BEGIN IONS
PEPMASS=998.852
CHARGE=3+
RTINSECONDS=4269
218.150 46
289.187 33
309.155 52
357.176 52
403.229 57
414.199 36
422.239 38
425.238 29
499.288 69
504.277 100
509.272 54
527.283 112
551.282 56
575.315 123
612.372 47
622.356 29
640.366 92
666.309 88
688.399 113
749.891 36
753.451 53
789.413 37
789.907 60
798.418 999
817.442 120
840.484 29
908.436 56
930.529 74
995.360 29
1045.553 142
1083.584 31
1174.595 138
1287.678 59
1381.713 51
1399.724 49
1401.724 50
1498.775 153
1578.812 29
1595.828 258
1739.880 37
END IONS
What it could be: {"GLADGIILSGWATGSPPNLEDLELATNAAK": "99%"}
Modified residues: none | Explained intensity: 97% | Backbone bonds with an ion: 22 of 29 | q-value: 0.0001 | From protein: Photosystem I biogenesis protein BtpA (btpA, P72966) | Position in protein: 180-209 | Taxon: Synechocystis sp. | Stretches of unproven order: G1-D4, G10-W11, A12-T13, G14-S15, A29-K30
Fragment annotation:
y2 218.150
y3 289.187
internal PPN 309.155
b4 357.176
y4 403.229
b5 414.199
internal PPNL 422.239
a6 499.288
y5 504.277
b6-H2O 509.272
b6 527.283
internal PPNLE 551.282
y6 575.315
a7 612.372
b7-H2O 622.356
b7 640.366
internal PPNLED 666.309
y7 688.399
y14++ 749.891
b8 753.451
y15-H2O++ 789.413
y15-NH3++ 789.907
y15++ 798.418
y8 817.442
b9 840.484
y9 930.529
y10 1045.553
b11 1083.584
y11 1174.595
y12 1287.678
b15-H2O 1381.713
b15 1399.724
y13 1401.724
y14 1498.775
y15-NH3 1578.812
y15 1595.828
y17 1739.880

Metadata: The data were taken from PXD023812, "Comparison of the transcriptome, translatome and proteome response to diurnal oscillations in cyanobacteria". Material from Synechocystis sp. PCC 6803 substr. GT-I was analysed. Sample details: strain: PCC 6803 substrain GT-I; material: cells; medium: BG-11; setting: turbidostat photobioreactor, artificial day-night light regime, 7% CO2. The digest was prepared with trypsin. Fragmentation was carried out by HCD, with Q Exactive HF as the instrument.